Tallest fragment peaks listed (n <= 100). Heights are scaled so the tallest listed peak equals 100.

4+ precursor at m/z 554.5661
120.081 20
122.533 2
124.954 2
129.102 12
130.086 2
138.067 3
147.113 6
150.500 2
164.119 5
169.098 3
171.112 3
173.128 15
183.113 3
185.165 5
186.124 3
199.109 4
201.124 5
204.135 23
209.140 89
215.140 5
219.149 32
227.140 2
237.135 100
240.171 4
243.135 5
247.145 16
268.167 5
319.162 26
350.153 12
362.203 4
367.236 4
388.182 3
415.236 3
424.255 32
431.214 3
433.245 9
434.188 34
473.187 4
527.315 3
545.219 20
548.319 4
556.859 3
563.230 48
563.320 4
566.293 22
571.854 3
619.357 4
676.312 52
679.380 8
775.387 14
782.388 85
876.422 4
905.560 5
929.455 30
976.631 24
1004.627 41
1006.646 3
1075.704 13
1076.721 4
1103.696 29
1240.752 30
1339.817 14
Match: HVPTLAVLRPGVVTVIEN(deam)DGK - 99%
Modified residues: deamidation on N18 | Calculated mass: 2214.2372 Da | Mass error: -0.9 ppm | Intensity explained: 56% | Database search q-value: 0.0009 | From protein: F-ATPase delta subunit (LOC113497650, A0A7E5VYC2) | Taxon: Trichoplusia ni
Fragment annotation: 147.11 = y1, 204.14 = y2, 319.16 = y3, 434.19 = y4, 563.23 = y5, 676.31 = y6, 775.39 = y7, 876.42 = y8, 566.29 = y11++, 237.14 = b2, 548.32 = b5, 619.36 = b6, 1240.75 = b12, 1339.82 = b13, 129.10 = y1-H2O, 130.09 = y1-NH3, 186.12 = y2-H2O, 545.22 = y5-H2O, 209.14 = a2, 171.11 = int. AV, 173.13 = int. VT-CO, 183.11 = int. VT-H2O, 199.11 = int. PT, 201.12 = int. VT, 215.14 = int. TL, 243.14 = int. IE, 473.19 = int. IEN(deam)D

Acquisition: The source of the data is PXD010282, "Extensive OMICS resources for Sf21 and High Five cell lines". Species listed for the study: Spodoptera frugiperda and Trichoplusia ni. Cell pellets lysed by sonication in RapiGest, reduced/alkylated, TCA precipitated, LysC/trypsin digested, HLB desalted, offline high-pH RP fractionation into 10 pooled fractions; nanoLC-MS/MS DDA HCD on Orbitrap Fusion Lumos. Recorded for this sample: strain: High Five; material: cells; extract: tryptic peptides, high pH reversed-phase prefractionated; method: MaxQuant Andromeda peak list, HCD FTMS. The enzyme used for digestion was trypsin. Fragments with a clear isotope pattern were recalculated as singly charged ions.